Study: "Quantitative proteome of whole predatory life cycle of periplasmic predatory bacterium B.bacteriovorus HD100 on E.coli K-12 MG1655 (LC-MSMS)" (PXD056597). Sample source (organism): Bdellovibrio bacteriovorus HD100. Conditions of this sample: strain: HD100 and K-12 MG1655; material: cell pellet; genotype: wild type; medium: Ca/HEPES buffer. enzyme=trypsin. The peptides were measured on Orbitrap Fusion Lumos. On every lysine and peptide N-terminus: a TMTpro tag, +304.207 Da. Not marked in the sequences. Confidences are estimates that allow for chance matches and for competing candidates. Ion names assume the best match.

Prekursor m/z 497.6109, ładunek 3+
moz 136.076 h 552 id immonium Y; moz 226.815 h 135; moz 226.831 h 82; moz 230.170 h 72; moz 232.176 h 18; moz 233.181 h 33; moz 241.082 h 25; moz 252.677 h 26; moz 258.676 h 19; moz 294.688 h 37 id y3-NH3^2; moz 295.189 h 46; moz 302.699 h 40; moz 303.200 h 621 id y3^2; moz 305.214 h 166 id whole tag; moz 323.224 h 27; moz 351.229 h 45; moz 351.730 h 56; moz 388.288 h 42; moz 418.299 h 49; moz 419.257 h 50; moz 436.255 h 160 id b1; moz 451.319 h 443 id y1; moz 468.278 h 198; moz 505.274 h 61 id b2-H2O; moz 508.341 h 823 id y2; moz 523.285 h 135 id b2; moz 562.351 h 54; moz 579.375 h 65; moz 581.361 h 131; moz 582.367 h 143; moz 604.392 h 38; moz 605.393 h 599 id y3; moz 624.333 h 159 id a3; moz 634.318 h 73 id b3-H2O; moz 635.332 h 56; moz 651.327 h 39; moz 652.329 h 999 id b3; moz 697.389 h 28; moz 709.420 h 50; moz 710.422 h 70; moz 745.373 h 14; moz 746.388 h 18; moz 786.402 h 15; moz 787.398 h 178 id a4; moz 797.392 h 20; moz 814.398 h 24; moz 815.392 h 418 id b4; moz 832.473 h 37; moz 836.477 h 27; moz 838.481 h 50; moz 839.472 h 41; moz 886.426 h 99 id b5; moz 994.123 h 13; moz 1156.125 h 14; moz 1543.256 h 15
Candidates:
1. MSEYAPGK (very strong)
Modifications: only the fixed ones | Precursor mass error: +0.9 ppm | Share of listed intensity explained: 74% | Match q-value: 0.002 | Species: Bdellovibrio bacteriovorus | Order not fixed by the main ion series: none